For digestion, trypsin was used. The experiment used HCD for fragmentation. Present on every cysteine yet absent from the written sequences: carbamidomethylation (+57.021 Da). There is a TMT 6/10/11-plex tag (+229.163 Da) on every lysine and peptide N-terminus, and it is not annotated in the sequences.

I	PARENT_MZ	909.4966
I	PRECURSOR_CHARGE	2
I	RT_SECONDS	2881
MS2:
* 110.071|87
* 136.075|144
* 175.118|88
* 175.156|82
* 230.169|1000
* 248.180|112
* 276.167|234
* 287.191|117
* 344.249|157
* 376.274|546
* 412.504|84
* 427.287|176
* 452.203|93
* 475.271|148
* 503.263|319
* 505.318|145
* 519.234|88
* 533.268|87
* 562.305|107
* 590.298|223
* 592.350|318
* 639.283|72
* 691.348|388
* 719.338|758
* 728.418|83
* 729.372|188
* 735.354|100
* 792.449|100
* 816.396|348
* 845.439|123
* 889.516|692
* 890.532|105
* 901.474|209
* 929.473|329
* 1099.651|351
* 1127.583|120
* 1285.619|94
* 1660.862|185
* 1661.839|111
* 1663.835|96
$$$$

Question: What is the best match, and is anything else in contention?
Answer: GSESEPLPTVSEK
Assignment confidence: 99%

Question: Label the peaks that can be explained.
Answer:
230.169 → tag ion
287.191 → b1
376.274 → y1
475.271 → a3
503.263 → b3
505.318 → y2
562.305 → a4
590.298 → b4
592.350 → y3
691.348 → a5
719.338 → b5
816.396 → b6
889.516 → y6
901.474 → a7
929.473 → b7
1099.651 → y8
1127.583 → b9